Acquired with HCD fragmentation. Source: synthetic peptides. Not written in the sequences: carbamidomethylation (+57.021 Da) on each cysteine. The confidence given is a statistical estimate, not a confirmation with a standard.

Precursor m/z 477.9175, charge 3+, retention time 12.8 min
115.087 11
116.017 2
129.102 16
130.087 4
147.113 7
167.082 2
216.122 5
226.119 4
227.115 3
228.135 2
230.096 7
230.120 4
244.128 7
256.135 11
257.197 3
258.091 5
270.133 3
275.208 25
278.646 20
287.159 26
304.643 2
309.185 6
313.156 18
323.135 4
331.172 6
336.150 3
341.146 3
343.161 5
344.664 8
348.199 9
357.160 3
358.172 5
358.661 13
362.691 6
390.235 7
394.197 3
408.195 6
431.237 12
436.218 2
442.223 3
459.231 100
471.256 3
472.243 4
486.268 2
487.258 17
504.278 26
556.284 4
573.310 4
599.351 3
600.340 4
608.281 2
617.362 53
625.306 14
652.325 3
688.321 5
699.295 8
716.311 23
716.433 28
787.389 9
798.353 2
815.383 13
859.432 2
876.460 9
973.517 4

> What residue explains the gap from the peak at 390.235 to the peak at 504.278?
The separation is 114.043, consistent with asparagine (N) at residue mass 114.043.

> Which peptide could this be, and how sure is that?
* SRSQPCVLNDKK | confident, 99%

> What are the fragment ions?
129.102 [y1-H2O], 130.087 [y1-NH3], 147.113 [y1], 226.119 [QP internal], 227.115 [b2-NH3], 228.135 [LN internal], 230.096 [PC-CO internal], 230.120 [b4++], 244.128 [y4-NH3++], 257.197 [y2-H2O], 258.091 [PC internal], 270.133 [b5-NH3++], 275.208 [y2], 278.646 [b5++], 309.185 [y5++], 331.172 [b3], 343.161 [LND internal], 357.160 [PCV internal], 358.172 [NDK internal], 358.661 [b6++], 390.235 [y3], 408.195 [b7++], 431.237 [a4], 459.231 [b4], 471.256 [LNDK internal], 472.243 [precursor-NH3+++], 486.268 [y4-H2O], 487.258 [y8++], 504.278 [y4], 556.284 [b5], 599.351 [y5-H2O], 600.340 [y5-NH3], 617.362 [y5], 688.321 [a6], 699.295 [b6-NH3], 716.311 [b6], 716.433 [y6], 787.389 [a7], 798.353 [b7-NH3], 815.383 [b7], 859.432 [y7-NH3], 876.460 [y7], 973.517 [y8]